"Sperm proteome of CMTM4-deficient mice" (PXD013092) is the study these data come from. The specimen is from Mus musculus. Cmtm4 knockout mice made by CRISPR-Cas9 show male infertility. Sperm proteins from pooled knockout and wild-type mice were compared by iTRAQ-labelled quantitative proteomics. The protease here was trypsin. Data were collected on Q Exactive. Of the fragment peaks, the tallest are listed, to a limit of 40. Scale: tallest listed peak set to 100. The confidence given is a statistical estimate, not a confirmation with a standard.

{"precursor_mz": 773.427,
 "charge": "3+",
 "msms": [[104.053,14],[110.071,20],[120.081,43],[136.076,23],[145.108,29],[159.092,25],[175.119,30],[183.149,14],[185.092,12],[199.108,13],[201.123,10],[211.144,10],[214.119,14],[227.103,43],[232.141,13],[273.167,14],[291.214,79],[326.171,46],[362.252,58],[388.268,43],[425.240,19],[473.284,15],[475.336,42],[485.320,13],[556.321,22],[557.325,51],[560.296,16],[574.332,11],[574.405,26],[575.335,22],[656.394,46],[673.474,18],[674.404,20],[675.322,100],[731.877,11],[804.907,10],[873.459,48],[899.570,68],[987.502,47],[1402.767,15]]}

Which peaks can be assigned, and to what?
| m/z | ion |
|---|---|
| 104.053 | immonium M |
| 145.108 | tag ion |
| 159.092 | immonium W |
| 199.108 | int. PE-28 |
| 201.123 | int. TV |
| 214.119 | int. VN |
| 227.103 | int. PE |
| 291.214 | y1 |
| 326.171 | int. VPE |
| 362.252 | y2 |
| 425.240 | int. VPEV |
| 475.336 | y3 |
| 560.296 | b4 |
| 574.405 | y4 |
| 673.474 | y5 |
| 675.322 | b5 |
| 873.459 | b7 |
| 899.570 | y7 |
| 987.502 | b8 |

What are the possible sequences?
[+144.1021]-TWGADVVNMTTVPEVVLAK[+144.1021] (99%)

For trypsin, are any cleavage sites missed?
No missed cleavages.